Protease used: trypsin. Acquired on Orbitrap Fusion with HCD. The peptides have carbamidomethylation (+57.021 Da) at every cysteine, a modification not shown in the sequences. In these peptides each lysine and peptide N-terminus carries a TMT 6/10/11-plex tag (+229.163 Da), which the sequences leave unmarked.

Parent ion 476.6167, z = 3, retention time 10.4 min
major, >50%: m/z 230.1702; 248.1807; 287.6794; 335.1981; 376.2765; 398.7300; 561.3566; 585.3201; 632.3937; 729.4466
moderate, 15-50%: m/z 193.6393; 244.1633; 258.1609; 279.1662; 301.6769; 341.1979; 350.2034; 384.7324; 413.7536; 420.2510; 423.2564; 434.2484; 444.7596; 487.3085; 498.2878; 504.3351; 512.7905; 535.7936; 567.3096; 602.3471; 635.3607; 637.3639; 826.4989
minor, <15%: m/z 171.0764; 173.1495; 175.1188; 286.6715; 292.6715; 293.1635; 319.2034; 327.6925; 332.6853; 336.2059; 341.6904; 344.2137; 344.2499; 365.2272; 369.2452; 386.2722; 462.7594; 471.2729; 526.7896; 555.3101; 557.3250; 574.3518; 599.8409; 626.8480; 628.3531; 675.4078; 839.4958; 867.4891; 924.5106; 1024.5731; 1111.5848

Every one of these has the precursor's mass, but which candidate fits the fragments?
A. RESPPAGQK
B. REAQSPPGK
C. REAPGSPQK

(A)
Matched b and y ions per candidate: 20 for A, 5 for B and 8 for C.

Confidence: near certain
Fragment ions: 193.6393: b1++, 230.1702: tag ion, 258.1609: b2++, 292.6715: b3-H2O++, 293.1635: b3-NH3++, 301.6769: b3++, 341.1979: b4-H2O++, 341.6904: b4-NH3++, 350.2034: b4++, 365.2272: y5++, 376.2765: y1+, 386.2722: b1+, 398.7300: b5++, 413.7536: y6++, 434.2484: b6++, 462.7594: b7++, 487.3085: y2-NH3+, 498.2878: b2-NH3+, 504.3351: y2+, 512.7905: y8-H2O++, 526.7896: b8++, 561.3566: y3+, 574.3518: a3+, 585.3201: b3-NH3+, 602.3471: b3+, 632.3937: y4+, 729.4466: y5+, 826.4989: y6+, 839.4958: a6+, 867.4891: b6+, 924.5106: b7+, 1024.5731: y8-H2O+